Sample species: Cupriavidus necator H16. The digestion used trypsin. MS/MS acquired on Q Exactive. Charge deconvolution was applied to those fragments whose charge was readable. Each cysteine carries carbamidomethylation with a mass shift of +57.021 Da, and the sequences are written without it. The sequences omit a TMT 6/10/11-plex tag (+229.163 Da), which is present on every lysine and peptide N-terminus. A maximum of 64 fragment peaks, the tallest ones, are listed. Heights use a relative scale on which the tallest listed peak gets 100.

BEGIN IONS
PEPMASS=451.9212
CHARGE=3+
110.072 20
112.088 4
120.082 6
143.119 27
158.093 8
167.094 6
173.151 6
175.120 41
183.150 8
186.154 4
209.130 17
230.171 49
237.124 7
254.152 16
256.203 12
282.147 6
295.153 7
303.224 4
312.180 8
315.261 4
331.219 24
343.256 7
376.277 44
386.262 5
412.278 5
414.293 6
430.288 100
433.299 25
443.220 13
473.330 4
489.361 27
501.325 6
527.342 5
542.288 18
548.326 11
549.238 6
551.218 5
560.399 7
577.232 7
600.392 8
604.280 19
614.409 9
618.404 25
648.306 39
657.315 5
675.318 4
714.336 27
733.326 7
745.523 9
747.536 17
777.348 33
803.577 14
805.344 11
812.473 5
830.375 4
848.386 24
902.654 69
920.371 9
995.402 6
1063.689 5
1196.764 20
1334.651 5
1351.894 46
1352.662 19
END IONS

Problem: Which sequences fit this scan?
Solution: TVPIGDVMHR (prob. 99%)

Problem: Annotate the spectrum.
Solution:
  110.072 H immonium
  112.088 R-NH3 immonium
  158.093 y1-NH3
  175.120 y1
  230.171 whole tag
  295.153 y2-NH3
  303.224 a1
  312.180 y2
  331.219 b1
  412.278 b2-H2O
  430.288 b2
  443.220 y3
  527.342 b3
  542.288 y4
  657.315 y5
  714.336 y6
  812.473 b6

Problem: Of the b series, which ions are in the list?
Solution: b1, b2, b3 and b6.